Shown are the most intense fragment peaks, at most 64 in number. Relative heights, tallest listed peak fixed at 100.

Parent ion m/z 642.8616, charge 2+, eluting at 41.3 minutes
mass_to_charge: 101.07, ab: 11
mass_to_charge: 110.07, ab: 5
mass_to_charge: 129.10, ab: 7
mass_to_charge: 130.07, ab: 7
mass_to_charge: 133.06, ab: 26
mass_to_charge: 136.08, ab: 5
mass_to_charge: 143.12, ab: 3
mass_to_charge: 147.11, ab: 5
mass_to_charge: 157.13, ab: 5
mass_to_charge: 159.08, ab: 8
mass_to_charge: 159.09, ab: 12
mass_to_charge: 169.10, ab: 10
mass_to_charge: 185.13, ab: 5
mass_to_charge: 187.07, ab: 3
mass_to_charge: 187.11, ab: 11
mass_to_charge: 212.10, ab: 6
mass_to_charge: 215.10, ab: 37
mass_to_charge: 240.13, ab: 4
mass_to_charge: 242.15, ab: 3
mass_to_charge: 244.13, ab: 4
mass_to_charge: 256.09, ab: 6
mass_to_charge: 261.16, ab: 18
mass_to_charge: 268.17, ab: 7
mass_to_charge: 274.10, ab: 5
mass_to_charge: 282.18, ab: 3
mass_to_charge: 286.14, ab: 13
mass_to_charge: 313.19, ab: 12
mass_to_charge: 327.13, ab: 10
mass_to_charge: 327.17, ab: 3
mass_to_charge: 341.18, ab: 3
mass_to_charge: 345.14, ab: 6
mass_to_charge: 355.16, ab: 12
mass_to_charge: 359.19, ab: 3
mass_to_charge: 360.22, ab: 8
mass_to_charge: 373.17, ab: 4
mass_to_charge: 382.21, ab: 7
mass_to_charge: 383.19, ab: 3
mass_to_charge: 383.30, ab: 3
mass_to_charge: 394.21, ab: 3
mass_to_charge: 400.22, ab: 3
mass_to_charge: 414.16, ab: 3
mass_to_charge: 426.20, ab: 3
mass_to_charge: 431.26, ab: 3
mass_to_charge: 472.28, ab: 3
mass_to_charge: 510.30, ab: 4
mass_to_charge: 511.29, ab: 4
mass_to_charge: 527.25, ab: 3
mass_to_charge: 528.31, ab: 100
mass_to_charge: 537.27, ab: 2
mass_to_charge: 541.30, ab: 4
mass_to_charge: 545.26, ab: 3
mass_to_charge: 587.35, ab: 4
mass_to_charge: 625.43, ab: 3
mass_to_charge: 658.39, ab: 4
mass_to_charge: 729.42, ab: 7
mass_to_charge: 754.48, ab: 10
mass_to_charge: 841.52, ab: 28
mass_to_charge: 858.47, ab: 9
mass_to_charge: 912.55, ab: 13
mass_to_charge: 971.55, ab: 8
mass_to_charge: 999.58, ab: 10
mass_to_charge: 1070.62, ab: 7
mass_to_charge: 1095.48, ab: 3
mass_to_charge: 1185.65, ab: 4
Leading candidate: VDASASLIPAVNK - very high
Elemental formula: C56H97N15O19; Monoisotopic mass: 1283.7085 Da; Mass error: +0.1 ppm; Share of listed intensity explained: 65%; Bonds covered: 11 of 12; Protein: Probable acyl-CoA dehydrogenase FadE25 (fadE25, P9WQG1); Taxon: Mycobacterium tuberculosis; Observed mass: 1283.709 Da; Residues whose order the peaks leave open: none
Interpreted peaks:
129.10 → y1-H2O
147.11 → y1
159.08 → int. AS
169.10 → int. PA
187.07 → int. DA
187.11 → a2
215.10 → b2
244.13 → y2-NH3
256.09 → int. DAS-H2O
261.16 → y2
268.17 → int. PAV
274.10 → int. DAS
282.18 → int. IPA
286.14 → b3
345.14 → int. DASA
355.16 → b4-H2O
359.19 → int. SASL
360.22 → y3
373.17 → b4
382.21 → int. PAVN
426.20 → b5-H2O
431.26 → y4
511.29 → y5-NH3
528.31 → y5
754.48 → y7
841.52 → y8
912.55 → y9
999.58 → y10
1070.62 → y11
1185.65 → y12

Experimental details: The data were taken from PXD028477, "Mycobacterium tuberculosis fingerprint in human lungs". Organisms in this study: Homo sapiens and Mycobacterium tuberculosis H37Rv. Recorded for this sample: material: exhaled breath condensate; extract: total protein, trypsin digest. The digestion used trypsin. These spectra were measured on Q Exactive HF-X.